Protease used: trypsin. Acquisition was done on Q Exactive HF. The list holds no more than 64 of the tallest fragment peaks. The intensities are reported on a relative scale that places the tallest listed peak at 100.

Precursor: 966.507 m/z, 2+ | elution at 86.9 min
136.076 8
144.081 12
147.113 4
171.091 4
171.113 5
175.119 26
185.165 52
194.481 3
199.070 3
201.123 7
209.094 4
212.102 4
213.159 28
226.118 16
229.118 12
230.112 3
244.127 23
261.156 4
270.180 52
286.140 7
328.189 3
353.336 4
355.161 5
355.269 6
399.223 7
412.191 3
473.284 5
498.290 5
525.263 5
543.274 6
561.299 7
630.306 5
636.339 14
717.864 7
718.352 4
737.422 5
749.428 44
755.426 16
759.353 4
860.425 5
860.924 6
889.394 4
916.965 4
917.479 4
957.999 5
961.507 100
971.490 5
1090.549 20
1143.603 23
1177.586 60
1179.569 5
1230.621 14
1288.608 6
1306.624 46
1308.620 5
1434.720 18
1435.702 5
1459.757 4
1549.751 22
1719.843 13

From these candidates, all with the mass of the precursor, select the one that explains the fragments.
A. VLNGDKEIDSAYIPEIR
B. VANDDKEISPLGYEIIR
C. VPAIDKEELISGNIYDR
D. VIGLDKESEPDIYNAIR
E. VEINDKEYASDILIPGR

Pick D, VIGLDKESEPDIYNAIR.

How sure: 0.99
Peak assignments:
- Imm-Y, 136.076
- int. IG, 171.113
- y1, 175.119
- a2, 185.165
- int. LD-CO, 201.123
- b2, 213.159
- int. LD, 229.118
- int. DK, 244.127
- b3, 270.180
- int. GLD, 286.140
- int. IGLD, 399.223
- y4, 473.284
- b5, 498.290
- y5, 636.339
- y12^2, 717.864
- b7-H2O, 737.422
- y6, 749.428
- b7, 755.426
- y15^2, 860.425
- y15^2+i, 860.924
- y16^2, 916.965
- y16^2+i, 917.479
- parent-NH3^2, 957.999
- y8, 961.507
- b9, 971.490
- y9, 1090.549
- y10, 1177.586
- y11-H2O, 1288.608
- y11, 1306.624
- y12, 1434.720
- y12+i, 1435.702
- y13, 1549.751
- y15, 1719.843